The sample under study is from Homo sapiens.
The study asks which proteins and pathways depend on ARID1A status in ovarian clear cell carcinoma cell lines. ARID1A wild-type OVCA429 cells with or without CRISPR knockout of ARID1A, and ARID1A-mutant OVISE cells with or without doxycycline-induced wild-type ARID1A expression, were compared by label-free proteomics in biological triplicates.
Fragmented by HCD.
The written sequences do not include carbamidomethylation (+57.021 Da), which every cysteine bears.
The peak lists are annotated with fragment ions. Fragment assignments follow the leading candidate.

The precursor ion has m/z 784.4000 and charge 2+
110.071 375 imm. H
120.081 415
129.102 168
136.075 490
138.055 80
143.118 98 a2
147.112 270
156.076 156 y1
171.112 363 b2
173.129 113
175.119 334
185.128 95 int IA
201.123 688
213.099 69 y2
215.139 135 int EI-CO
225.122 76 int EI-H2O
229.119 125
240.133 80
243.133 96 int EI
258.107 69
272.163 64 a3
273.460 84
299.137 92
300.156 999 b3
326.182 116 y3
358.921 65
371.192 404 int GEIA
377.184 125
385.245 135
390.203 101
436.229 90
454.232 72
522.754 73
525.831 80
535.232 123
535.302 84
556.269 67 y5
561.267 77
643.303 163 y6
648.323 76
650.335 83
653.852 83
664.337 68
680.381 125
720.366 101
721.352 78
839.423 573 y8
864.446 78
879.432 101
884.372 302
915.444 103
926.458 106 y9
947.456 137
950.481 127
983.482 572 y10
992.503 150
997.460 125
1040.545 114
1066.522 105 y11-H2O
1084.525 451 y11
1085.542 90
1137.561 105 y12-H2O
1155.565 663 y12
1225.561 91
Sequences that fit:
  IGEIATGSPVSTELGH (99%)
Modifications: none; Calculated mass: 1566.7890 Da; Precursor error: -2.2 ppm; Protein match: BAR/IMD domain-containing adapter protein 2-like 1 (BAIAP2L1, Q9UHR4); Neutral mass: 1566.785 Da; Stretches of unproven order: I1-G2, P9-V10, T12-E13